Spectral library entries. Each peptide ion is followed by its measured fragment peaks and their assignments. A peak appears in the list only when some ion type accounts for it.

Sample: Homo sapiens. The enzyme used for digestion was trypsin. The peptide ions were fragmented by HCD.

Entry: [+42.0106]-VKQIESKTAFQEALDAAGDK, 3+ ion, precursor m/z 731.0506
101.071 (6) "Q immonium"
102.055 (15) "E immonium"
120.081 (100) "F immonium"
129.102 (32) "y1-H2O"
130.087 (15) "y1-NH3"
147.113 (26) "y1"
173.092 (5) "int(TA)"
185.129 (6) "int(AL)"
191.118 (15) "int(AF-CO)"
215.139 (17) "int(IE-CO)"
217.082 (4) "int(ES)"
219.113 (6) "int(AF)"
243.134 (7) "int(IE)"
258.108 (6) "int(QE)"
262.141 (12) "y2"
276.134 (16) "int(FQ)"
319.159 (15) "y3"
390.196 (13) "y4"
461.235 (14) "y5"
469.768 (23) "b8-H2O(2+)"
478.775 (13) "b8(2+)"
500.240 (13) "y10-H2O(2+)"
505.289 (21) "b9-H2O(2+)"
576.264 (27) "y6"
689.348 (26) "y7"
725.371 (5) "parent-NH3(3+)"
743.385 (5) "b13-NH3(2+)"
760.386 (51) "y8"
855.496 (9) "b7"
889.427 (57) "y9"
938.531 (4) "b8-H2O"
999.471 (6) "y10-H2O"
1000.466 (22) "y10-NH3"
1017.489 (25) "y10"
1027.581 (30) "b9"
1164.545 (12) "y11"
1165.544 (12) "y11 13C"
1174.645 (7) "b10"
1235.580 (4) "y12"
Certainty: probable, 90%
Not ruled out: VKQIESK[+42.0106]TAFQEALDAAGDK - outside chance, 5%